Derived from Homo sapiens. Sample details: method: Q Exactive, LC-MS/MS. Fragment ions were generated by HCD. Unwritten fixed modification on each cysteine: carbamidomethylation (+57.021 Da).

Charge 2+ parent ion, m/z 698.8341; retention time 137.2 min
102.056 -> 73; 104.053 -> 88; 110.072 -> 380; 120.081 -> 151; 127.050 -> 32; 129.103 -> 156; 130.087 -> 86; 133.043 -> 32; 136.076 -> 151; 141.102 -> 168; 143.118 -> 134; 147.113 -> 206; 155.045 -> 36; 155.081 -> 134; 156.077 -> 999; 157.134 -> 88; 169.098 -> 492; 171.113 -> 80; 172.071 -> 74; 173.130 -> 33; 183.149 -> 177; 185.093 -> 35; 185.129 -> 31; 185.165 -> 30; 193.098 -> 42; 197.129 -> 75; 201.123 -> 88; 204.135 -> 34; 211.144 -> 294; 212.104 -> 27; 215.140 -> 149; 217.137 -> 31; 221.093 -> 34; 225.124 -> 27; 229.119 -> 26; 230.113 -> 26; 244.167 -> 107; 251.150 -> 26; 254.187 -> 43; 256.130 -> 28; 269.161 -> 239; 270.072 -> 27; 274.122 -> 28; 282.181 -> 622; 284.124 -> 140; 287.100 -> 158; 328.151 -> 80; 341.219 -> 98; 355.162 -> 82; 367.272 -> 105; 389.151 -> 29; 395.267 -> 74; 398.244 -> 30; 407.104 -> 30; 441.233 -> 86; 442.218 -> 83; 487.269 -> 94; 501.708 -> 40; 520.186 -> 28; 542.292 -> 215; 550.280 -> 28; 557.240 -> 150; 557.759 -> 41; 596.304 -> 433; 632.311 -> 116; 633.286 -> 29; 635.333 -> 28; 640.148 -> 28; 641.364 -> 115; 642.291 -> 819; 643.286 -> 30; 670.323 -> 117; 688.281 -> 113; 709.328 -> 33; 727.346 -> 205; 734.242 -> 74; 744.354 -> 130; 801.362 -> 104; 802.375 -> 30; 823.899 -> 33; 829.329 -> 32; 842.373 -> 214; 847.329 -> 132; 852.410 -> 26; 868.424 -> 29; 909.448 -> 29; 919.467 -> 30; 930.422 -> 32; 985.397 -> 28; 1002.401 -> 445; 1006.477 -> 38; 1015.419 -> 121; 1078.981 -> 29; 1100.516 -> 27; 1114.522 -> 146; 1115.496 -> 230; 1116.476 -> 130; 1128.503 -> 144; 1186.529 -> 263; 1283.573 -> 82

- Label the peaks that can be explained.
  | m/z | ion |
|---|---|
| 156.08 | y1 |
| 269.16 | y2 |
| 596.30 | y5 |
| 727.35 | y6 |
| 842.37 | y7 |
| 1002.40 | y8 |
| 501.71 | y8 2+ |
| 1115.50 | y9 |
| 1186.53 | y10 |
| 1283.57 | y11 |
| 642.29 | y11 2+ |
| 211.14 | b2 |
| 282.18 | b3 |
| 395.27 | b4 |
| 670.32 | b6 |
| 801.36 | b7 |
| 1128.50 | b10 |
| 251.15 | y2-H2O |
| 709.33 | y6-H2O |
| 633.29 | y11-H2O 2+ |
| 183.15 | a2 |
| 254.19 | a3 |
| 367.27 | a4 |
| 1100.52 | a10 |
| 141.10 | PA-CO internal |
| 157.13 | AI-CO internal |
| 169.10 | PA internal |
| 185.13 | AI internal |
| 274.12 | IC internal |
| 328.15 | PTE internal |
| 389.15 | ICD internal |
| 407.10 | CDM internal |
| 441.23 | PTEL internal |
| 520.19 | ICDM internal |
| 557.24 | PAICD internal |
| 688.28 | PAICDM internal |
| 102.06 | imm E |
| 104.05 | imm M |
| 110.07 | imm H |
| 133.04 | imm C(cam) |

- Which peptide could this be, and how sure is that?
  1) IPAICDMPTELH	secure